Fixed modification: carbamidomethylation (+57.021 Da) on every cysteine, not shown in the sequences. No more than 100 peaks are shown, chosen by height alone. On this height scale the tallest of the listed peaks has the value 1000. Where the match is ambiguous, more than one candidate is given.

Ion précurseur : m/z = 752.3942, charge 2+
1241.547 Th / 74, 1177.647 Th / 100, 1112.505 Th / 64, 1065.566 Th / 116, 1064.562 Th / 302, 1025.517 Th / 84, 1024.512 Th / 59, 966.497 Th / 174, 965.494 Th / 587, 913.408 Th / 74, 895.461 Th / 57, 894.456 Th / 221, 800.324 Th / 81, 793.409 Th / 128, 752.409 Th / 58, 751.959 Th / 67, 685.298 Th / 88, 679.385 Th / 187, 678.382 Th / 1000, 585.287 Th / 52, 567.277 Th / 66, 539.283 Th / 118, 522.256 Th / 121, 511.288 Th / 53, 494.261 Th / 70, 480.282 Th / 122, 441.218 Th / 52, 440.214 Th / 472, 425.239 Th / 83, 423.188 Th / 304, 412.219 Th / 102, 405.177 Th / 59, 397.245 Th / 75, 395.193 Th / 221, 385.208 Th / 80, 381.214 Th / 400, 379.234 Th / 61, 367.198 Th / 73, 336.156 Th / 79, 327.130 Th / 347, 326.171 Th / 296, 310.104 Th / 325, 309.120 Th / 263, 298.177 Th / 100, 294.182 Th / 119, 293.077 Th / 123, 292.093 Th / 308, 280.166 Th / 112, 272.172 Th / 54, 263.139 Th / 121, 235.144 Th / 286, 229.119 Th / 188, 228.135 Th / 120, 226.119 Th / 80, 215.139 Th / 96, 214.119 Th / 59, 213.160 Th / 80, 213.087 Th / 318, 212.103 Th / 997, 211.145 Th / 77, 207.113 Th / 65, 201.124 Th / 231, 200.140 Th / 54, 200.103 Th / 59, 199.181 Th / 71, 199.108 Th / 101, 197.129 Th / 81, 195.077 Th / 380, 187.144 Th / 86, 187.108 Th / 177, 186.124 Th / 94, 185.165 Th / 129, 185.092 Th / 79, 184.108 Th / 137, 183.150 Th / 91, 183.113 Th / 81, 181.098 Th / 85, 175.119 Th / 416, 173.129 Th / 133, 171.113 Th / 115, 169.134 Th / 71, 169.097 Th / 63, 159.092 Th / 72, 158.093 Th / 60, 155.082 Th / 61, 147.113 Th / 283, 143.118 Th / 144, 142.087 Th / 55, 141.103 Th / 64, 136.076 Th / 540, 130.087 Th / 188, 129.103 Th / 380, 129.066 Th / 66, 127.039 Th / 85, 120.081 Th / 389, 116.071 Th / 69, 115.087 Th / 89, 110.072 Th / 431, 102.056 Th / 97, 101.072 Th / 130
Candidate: NPDLVATDPTVSFK, 99%
Mods: none | Calculated mass: 1502.7617 Da | Intensity explained: 66% | Backbone bonds with an ion: 11 of 13 | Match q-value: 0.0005 | Observed mass: 1502.774 Da | Order taken from the database: N1-P2, P9-T10
Peaks accounted for: 678.38: y(6), 212.10: b(2), 965.49: y(9), 440.21: b(4), 381.21: y(3), 120.08: imm(F), 129.10: y(1)-H2O, 195.08: b(2)-NH3, 327.13: b(3), 310.10: b(3)-NH3, 213.09: internal-PD, 423.19: b(4)-NH3, 1064.56: y(10), 326.17: internal-PDL, 147.11: y(1), 309.12: b(3)-H2O, 201.12: internal-TV, 894.46: y(8), 130.09: y(1)-NH3, 229.12: internal-DL, 679.39: y(6) isotope, 187.11: internal-VS, 966.50: y(9) isotope, 143.12: internal-VA-CO, 184.11: a(2), 173.13: internal-TV-CO, 185.17: internal-LV-CO, 793.41: y(7), 480.28: y(4), 522.26: b(5)-NH3, 294.18: y(2), 539.28: b(5), 1065.57: y(10) isotope, 171.11: internal-VA, 280.17: internal-PTV-H2O, 412.22: a(4), 199.11: internal-PT, 1177.65: y(11), 298.18: internal-PTV, 181.10: internal-PT-H2O, 425.24: internal-PDLV, 183.11: internal-TV-H2O, 385.21: internal-PTVS, 213.16: internal-LV, 185.09: internal-PD-CO, 169.10: internal-VS-H2O, 895.46: y(8) isotope, 511.29: a(5), 441.22: b(4) isotope

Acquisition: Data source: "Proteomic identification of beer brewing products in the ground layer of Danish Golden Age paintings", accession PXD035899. Experimental condition: material: painting ground layer (canvas). Protease: trypsin. Spectra from Q Exactive HF, fragmentation method HCD.